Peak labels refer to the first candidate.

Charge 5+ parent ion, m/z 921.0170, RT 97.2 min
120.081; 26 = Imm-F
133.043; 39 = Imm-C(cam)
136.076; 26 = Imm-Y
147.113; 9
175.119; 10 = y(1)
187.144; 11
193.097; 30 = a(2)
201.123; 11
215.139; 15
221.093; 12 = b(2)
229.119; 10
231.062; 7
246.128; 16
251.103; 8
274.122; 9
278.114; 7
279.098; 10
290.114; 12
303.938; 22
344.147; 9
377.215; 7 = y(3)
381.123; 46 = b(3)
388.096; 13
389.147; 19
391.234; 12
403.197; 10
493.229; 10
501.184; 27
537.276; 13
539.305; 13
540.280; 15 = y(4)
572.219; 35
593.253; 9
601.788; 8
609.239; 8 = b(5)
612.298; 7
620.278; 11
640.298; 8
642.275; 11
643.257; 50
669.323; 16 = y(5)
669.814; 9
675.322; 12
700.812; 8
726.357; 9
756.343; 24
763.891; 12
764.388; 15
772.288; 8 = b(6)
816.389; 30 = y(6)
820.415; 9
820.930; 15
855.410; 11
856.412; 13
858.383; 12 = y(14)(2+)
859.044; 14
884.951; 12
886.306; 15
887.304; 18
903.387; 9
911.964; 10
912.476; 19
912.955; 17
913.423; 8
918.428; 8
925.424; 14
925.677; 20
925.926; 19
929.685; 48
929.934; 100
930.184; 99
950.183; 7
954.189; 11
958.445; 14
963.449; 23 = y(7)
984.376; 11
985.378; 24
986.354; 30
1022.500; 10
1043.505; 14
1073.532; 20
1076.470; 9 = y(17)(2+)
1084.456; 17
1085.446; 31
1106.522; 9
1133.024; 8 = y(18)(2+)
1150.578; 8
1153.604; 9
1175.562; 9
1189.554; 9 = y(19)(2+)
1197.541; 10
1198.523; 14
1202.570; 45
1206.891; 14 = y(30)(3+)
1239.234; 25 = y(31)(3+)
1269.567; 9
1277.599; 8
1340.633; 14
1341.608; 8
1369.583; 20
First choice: GYC(+57.02)LDYNPPNENHVEGHQVLLYLC(+57.02)HGMGQNQFFEYTTR (90%)
Elemental formula: C203H290N56O62S3; Error: +1.4 ppm; Matched intensity: 22%; Backbone bonds with an ion: 16 of 37; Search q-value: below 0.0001; Protein's organism: Mus musculus; Residues whose order the peaks leave open: G1-Y2, L4-D5, P9-V19, Y22-C24, H25-Q31
Probably co-isolated: TLYDFPGNDAEDLPFK, charge 2, m/z 921.43; its peaks: y(1) at 147.11, b(2) at 215.14, y(3) at 391.23, b(4) at 493.23, b(5) at 640.30, y(11) at 1202.57

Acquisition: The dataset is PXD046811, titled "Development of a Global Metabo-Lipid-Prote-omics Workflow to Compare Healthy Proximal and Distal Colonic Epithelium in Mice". The biological source of the sample is Mus musculus. Proximal and distal colonic epithelium of healthy wild-type mice were compared using a combined metabolomics, lipidomics and proteomics workflow. Each colon region was sampled from four mice in three biopsies each. The proteomics data are label-free. The sample: genotype: wild type; health: healthy. Proteolytic enzyme: trypsin. Instrument = Q Exactive HF-X; fragmentation = HCD.